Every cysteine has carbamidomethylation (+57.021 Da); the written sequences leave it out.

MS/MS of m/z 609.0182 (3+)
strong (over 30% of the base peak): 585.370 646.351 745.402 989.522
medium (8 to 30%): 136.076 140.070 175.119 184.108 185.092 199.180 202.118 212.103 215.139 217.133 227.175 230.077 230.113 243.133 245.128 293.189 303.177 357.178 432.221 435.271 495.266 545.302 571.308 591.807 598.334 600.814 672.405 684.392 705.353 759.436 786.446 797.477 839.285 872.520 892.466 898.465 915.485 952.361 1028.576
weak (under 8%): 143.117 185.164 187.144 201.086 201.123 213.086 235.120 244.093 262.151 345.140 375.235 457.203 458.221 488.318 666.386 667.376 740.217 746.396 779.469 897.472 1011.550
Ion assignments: 175.119 (y1), 262.151 (y2), 375.235 (y3), 488.318 (y4), 585.370 (y5), 293.189 (y5^2), 672.405 (y6), 786.446 (y7), 915.485 (y8), 1028.576 (y9), 227.175 (b2), 571.308 (b5), 684.392 (b6), 797.477 (b7), 897.472 (y8-H2O), 898.465 (y8-NH3), 1011.550 (y9-NH3), 666.386 (b6-H2O), 779.469 (b7-H2O), 199.180 (a2), 345.140 (internal TDQ), 357.178 (internal DQL), 458.221 (internal LTDQ)
First choice: LLTDQLLLENSPLLSR (prob. 0.99)
Formula: C81H141N21O26
Backbone bonds with an ion: 12 of 15
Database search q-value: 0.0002
Order taken from the database: T3-Q5

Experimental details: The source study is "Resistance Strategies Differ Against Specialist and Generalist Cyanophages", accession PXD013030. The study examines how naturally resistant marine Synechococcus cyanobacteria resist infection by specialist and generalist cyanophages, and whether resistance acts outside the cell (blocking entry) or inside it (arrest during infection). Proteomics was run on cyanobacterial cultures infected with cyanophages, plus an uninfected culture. Sample details: organism: Synechococcus; treatment: uninfected. Peptides were produced with trypsin as the protease. Mass spectrometer Q Exactive, fragmentation HCD.